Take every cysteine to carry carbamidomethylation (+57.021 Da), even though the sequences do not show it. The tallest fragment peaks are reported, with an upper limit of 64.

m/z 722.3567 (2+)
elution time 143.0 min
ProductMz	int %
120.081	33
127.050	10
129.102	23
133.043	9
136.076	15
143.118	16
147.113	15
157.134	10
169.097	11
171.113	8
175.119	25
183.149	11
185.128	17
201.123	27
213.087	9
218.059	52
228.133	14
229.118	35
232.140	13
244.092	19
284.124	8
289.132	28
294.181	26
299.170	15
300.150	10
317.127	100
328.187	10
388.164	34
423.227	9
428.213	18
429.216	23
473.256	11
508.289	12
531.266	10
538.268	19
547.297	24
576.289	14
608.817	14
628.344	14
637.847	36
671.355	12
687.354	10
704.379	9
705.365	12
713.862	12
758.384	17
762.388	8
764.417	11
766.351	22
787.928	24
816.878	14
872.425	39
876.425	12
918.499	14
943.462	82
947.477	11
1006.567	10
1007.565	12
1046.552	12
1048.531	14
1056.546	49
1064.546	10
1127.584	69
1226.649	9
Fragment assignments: y(1) +R (175.119), y(2) +G (232.140), y(4) +YL (508.289), y(5) +Y (671.355), y(6) +S (758.384), y(7) +N (872.425), y(8) +A (943.462), y(9) +L (1056.546), y(10) +A (1127.584), y(11) +V (1226.649), b(2) +CG (218.059), b(3) +V (317.127), b(4) +A (388.164), a(1) (133.043), a(3) (289.132), VA-CO internal (143.118), AL-CO internal (157.134), VA internal (171.113), AL internal (185.128), GVA internal (228.133), LAN internal (299.170), immonium Y (136.076)
Possible sequences:
- CGVALANSYYLGR	0.99
Monoisotopic mass: 1442.6976 Da | Precursor error: +0.8 ppm | Bond coverage: 10 of 12 | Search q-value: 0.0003 | Precursor neutral mass: 1442.699 Da | Order not shown by the fragments: C1-G2, Y10-L11

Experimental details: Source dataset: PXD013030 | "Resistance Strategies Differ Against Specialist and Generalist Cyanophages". Conditions of this sample: organism: Synechococcus; treatment: cyanophage infection. Proteins were digested with trypsin. The peptide ions were fragmented by HCD; the mass spectrometer was Q Exactive.